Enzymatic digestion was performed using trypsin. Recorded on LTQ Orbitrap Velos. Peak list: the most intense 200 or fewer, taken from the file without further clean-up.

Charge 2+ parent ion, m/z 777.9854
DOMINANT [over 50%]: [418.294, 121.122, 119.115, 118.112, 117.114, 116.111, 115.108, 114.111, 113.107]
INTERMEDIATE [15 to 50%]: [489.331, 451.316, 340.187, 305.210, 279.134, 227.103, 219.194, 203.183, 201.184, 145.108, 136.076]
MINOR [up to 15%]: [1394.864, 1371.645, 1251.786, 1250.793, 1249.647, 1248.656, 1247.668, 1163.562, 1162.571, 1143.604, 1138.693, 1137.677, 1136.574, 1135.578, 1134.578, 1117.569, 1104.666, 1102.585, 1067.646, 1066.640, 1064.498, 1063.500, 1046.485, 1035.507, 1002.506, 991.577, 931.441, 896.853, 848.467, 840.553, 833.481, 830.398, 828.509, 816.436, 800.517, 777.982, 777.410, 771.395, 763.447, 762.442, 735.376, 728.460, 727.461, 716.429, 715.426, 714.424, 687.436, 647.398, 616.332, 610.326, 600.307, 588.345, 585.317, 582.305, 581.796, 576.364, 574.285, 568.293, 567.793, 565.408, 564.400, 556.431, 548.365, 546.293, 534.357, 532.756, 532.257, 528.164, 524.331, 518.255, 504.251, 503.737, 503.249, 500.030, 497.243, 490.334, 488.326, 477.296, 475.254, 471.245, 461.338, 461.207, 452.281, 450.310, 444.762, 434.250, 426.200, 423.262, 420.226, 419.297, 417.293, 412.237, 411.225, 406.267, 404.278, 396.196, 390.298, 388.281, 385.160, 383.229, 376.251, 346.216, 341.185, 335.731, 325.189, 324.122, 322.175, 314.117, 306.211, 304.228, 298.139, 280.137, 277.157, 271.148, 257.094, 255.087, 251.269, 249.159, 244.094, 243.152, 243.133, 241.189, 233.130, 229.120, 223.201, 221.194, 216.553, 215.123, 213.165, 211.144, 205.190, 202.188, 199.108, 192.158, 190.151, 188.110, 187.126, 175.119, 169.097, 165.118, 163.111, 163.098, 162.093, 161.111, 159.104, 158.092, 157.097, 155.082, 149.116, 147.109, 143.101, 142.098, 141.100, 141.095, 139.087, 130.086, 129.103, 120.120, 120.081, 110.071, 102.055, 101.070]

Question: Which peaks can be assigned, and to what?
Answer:
y1 +K(itraq8)	451.316
y2 +L	564.400
y3 +Y	727.461
y4 +L	840.553
y6 +PE	1066.640
y7 +A	1137.677
b1 +(itraq8)-I	418.294
b2 +A	489.331
b4 +PE	715.426
b5 +L	828.509
b6 +Y	991.577
a1	390.298
a2	461.338
a4	687.436
a5	800.517
p^2	777.982
internal APE	298.139
internal PEL-H2O	322.175
internal PEL	340.187
internal APEL	411.225
internal PELY	503.249
internal PELYL	616.332
Imm-E	102.055
Imm-Y	136.076
whole tag	305.210
reporter ion	113.107
reporter ion	114.111
reporter ion	115.108
reporter ion	116.111
reporter ion	117.114
reporter ion	118.112
reporter ion	119.115
reporter ion	120.120
reporter ion	121.122
whole tag+i	306.211
b1+i	419.297
b2+i	490.334
internal PELY+i	504.251
y2+i	565.408
b4+i	716.429
y3+i	728.460
y6+i	1067.646

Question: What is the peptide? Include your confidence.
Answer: (itraq8)-IAPELYLK(itraq8) (prob. 99%)

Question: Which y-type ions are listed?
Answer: y1, y2, y3, y4, y6 and y7.

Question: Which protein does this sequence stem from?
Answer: Lysine--tRNA ligase (PHATRDRAFT_42289, B7GAE4), residues 236 to 243.

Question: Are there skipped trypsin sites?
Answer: None present.

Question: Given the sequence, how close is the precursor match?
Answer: The error is -5.1 ppm relative to the theoretical m/z of 777.9894.